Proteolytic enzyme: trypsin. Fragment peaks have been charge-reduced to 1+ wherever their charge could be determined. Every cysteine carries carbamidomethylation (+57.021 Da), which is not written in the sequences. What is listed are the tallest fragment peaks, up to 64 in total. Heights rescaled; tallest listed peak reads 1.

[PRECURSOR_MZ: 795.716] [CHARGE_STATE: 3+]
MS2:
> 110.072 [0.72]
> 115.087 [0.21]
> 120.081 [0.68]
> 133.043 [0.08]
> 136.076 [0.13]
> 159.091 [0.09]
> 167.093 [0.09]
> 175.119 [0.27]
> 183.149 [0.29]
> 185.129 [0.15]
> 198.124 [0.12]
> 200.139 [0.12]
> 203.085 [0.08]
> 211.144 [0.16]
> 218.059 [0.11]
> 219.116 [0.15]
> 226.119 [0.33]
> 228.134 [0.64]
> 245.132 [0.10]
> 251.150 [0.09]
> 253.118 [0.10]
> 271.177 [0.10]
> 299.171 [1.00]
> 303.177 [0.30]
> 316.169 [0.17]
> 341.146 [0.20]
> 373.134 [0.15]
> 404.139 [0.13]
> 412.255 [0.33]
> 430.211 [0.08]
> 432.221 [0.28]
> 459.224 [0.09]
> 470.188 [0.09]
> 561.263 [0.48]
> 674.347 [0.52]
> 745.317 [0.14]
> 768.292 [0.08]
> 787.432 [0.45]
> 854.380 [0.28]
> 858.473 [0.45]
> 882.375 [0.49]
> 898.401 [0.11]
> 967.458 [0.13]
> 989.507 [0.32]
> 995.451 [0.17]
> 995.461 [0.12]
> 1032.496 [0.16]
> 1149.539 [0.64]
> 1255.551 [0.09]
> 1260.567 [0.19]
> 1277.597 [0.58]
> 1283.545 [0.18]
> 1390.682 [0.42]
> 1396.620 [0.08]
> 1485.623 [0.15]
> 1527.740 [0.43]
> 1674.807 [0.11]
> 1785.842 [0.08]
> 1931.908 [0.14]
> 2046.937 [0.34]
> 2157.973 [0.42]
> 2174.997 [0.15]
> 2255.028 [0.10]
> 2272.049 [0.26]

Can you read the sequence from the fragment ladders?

Precursor m/z 795.716 at 3+ works out to 2384.126 Da neutral mass.

y ladder, read from the C-terminal end, beginning with water plus a proton (19.018):
y1 175.119: +156.101 = R
y? 303.177: +128.058 = a gap that may be Q, or A + G (this step gives no order)
y? 432.221: +129.044 = E
y? 561.263: +129.042 = E
y? 674.347: +113.084 = L/I
y? 787.432: +113.085 = L/I
y? 858.473: +71.041 = A
y? 989.507: +131.034 = M
y? 1149.539: +160.032 = C(+57.02)
y? 1277.597: +128.058 = Q
y? 1390.682: +113.085 = L/I
y? 1527.740: +137.058 = H
y? 1674.807: +147.067 = F
y? 1931.908: +257.101 = a gap that may be A + W, or C(+57.02) + P, or E + Q (this step gives no order)
y? 2046.937: +115.029 = D
y? 2174.997: +128.060 = Q
y? 2272.049: +97.052 = P
Whole peptide (MH+) minus the last y ion: 113.08 = L/I

b fragments, read from the N-terminus, starting with one proton (1.007):
b2 211.144: +210.137 = a gap that may be L/I + P (this step gives no order)
b? 995.461: +784.317 = a gap, left open
b? 1396.620: +401.159 = a gap, left open

From these steps alone: LPQD[gap 257.101]FHLQCMALLEE[gap 128.058]R. Mass does not tell L from I, so L stands for either.

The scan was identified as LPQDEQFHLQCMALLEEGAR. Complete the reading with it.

- EQ: calculated 257.101, observed 257.101
- GA: calculated 128.059, observed 128.058
Calculated mass 2384.125 Da; observed 2384.126 Da.

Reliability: very high, 99%
Peak assignments: immonium H 110.072; immonium F 120.081; immonium C(cam) 133.043; y1 175.119; a2 183.149; int(AL) 185.129; int(PQ-CO) 198.124; int(MA) 203.085; b2 211.144; int(PQ) 226.119; int(HL) 251.150; y3 303.177; int(MAL) 316.169; int(PQD) 341.146; int(QDE) 373.134; y4 432.221; int(PQDE) 470.188; y5 561.263; y6 674.347; int(PQDEQF) 745.317; y7 787.432; y8 858.473; a8 967.458; y9 989.507; b8 995.461; y10 1149.539; y11-NH3 1260.567; y11 1277.597; y12 1390.682; b11 1396.620; y13 1527.740; y14 1674.807; y15-NH3 1785.842; y16 1931.908; y17 2046.937; y18-NH3 2157.973; y18 2174.997; y19-NH3 2255.028; y19 2272.049